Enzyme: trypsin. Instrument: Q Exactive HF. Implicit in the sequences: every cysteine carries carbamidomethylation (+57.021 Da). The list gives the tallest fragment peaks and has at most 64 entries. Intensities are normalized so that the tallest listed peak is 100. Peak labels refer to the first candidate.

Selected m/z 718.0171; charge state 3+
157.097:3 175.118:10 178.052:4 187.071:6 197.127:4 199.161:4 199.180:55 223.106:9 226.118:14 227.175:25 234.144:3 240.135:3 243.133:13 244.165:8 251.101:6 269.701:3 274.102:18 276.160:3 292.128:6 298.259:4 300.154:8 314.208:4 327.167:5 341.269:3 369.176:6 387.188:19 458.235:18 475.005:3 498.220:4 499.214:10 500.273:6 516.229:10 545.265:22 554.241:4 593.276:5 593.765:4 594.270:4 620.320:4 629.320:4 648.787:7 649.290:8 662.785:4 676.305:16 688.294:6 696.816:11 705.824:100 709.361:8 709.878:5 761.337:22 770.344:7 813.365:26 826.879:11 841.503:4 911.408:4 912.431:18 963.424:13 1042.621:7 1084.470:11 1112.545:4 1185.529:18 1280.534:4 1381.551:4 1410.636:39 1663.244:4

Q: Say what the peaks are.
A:
175.118: y1+
187.071: GE internal
199.180: a2+
226.118: PQ internal
227.175: b2+
243.133: EL internal
274.102: SGE internal
300.154: GEL internal
314.208: b3+
327.167: PQT internal
387.188: LSGE internal
458.235: y4+
499.214: PQTGD internal
500.273: b5+
545.265: y5+
648.787: y12-NH3++
649.290: y12-NH3++ isotope
676.305: y6+
696.816: y13-H2O++
705.824: y13++
761.337: y14-H2O++
770.344: y14++
813.365: y7+
826.879: y15++
911.408: y17-NH3++
912.431: y8+
963.424: y18++
1084.470: y10+
1185.529: y11+
1410.636: y13+

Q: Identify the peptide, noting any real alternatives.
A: ILSGELEPQTGDVHMSPGER (prob. 99%)

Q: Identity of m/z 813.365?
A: Identity of m/z 813.365: y7+ - the last 7 residues (HMSPGER), charge 1+.